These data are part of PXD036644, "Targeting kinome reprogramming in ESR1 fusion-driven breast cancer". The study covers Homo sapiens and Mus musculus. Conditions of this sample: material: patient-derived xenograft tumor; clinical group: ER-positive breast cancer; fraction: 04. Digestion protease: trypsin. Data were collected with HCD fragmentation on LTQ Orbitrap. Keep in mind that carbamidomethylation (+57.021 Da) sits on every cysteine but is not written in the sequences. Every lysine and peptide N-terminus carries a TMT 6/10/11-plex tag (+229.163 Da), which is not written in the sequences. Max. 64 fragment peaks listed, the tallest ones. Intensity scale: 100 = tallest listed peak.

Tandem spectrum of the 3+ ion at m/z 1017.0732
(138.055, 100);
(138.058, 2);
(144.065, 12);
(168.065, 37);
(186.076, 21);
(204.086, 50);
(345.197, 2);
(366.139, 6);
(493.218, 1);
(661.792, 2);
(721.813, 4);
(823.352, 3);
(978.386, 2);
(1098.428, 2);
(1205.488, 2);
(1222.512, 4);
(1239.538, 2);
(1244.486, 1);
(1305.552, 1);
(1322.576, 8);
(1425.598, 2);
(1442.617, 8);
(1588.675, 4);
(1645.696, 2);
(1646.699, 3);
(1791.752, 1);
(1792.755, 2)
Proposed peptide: DACGN[+1809.6661]GTCR
Certainty: fairly high, 90%
Modified residues: an N-glycan of composition HexNAc5Hex4Fuc1 on N5; Error: -0.6 ppm; Matched intensity: 91%; Bonds covered: 2 of 8; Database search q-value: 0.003; Measured neutral mass: 3048.198 Da; Residues the ladder does not order: A2-N5, G6-R9
Peak annotations:
493.218: y4
345.197: b1
138.055: HexNAc fragment
144.065: HexNAc fragment
168.065: HexNAc-2H2O
186.076: HexNAc-H2O
204.086: HexNAc
366.139: HexHexNAc
721.813: Y1^2+
823.352: Y2^2+
1239.538: Y0
1442.617: Y1
1588.675: Y1+Fuc
1645.696: Y2
1791.752: Y2+Fuc
1646.699: Y2 iso1
1792.755: Y2+Fuc iso1